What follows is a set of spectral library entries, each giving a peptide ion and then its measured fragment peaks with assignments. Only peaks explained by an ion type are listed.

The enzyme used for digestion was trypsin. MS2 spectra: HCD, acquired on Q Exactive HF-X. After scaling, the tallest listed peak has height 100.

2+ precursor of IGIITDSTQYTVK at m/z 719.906
1325.707=11 = y12; 1155.603=44 = y10; 1042.518=100 = y9; 1024.516=7 = y9-H2O; 941.470=37 = y8; 826.442=21 = y7;
739.404=8 = y6; 510.299=10 = y4; 385.251=8 = internal GIIT; 347.235=8 = y3; 284.200=78 = b3; 171.115=20 = b2;
147.115=21 = y1; 143.120=8 = a2; 136.078=24 = imm. Y; 130.088=8 = y1-NH3; 129.104=22 = y1-H2O
Match confidence: 0.99